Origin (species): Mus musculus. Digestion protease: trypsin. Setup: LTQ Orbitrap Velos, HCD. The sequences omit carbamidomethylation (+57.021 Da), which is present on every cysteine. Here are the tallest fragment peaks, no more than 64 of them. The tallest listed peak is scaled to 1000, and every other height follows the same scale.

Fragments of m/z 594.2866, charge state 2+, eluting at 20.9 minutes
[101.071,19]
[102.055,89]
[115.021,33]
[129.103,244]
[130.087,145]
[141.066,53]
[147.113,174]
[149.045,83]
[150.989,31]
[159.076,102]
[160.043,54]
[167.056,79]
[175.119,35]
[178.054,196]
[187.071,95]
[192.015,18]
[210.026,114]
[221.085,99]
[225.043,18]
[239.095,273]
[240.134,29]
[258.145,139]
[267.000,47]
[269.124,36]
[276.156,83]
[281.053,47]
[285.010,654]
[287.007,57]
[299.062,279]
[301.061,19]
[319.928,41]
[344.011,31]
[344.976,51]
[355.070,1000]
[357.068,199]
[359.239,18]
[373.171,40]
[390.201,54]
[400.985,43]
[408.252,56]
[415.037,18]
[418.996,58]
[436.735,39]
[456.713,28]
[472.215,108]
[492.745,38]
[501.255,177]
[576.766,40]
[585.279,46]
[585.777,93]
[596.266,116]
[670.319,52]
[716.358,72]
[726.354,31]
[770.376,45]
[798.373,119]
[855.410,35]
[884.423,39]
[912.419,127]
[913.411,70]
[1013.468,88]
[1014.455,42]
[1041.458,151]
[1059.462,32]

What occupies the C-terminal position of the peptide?
Lysine, K.

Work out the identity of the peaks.
147.113 → y1
276.156 → y2
390.201 → y3
716.358 → y6
436.735 → y7++
501.255 → y8++
187.071 → b2
472.215 → b4
670.319 → b6
798.373 → b7
912.419 → b8
456.713 → b8++
1041.458 → b9
129.103 → y1-H2O
130.087 → y1-NH3
258.145 → y2-H2O
373.171 → y3-NH3
492.745 → y8-NH3++
159.076 → a2
770.376 → a7
884.423 → a8
1013.468 → a9
585.279 → precursor-H2O++
585.777 → precursor-NH3++
101.071 → imm Q
102.055 → imm E

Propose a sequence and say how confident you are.
GEERPTQNEK
Est. probability: 99%